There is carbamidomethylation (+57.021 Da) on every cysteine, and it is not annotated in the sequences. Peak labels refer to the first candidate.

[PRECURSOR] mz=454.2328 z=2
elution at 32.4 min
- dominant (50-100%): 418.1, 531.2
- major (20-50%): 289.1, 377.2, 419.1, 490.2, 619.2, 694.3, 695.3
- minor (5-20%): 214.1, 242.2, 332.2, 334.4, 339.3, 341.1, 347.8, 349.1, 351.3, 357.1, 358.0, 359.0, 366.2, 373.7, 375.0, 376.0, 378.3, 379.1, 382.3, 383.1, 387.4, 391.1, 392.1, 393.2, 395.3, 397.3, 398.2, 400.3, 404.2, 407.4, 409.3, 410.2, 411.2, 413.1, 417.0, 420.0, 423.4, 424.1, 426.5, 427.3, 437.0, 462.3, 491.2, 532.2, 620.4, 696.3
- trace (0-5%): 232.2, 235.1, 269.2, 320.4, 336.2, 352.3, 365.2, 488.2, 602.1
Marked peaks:
y2 +GR	232.2
y3 +G	289.1
y4 +E	418.1
y5 +L	531.2
y6 +Y	694.3
y6++	347.8
y7++ +V	397.3
b3 +GGV	214.1
b4 +Y	377.2
b5 +L	490.2
b6 +E	619.2
b4-H2O	359.0
a4	349.1
y4 isotope	419.1
b5 isotope	491.2
y5 isotope	532.2
y6 isotope	695.3
Likeliest peptide: GGVYLEGGR - 99%
Mods: none | Chemical formula: C39H62N12O13 | Calculated mass: 906.4559 Da | Error: -5.4 ppm | Matched intensity: 58% | Organism: Pseudomonas putida | Measured neutral mass: 906.451 Da

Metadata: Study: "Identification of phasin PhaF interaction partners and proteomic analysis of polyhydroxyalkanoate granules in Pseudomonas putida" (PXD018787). Sample from Pseudomonas putida KT2440. Pull-down eluates or isolated PHA granules run briefly on SDS-PAGE, two gel slices trypsin-digested; nanoLC on Acclaim PepMap C18 (110 min gradient), LTQ-Orbitrap Velos positive mode, top-15 CID. The sample: strain: KT2440; material: PHA granules; medium: M63 nitrogen-limited minimal medium with 15 mM sodium octanoate; time: 24 hours; extract: glycerol gradient granule isolation. The proteins underwent trypsin digestion. Spectra were acquired by CID fragmentation; the instrument was LTQ Orbitrap Velos. MS2 resolution: low (0.5 m/z tolerance).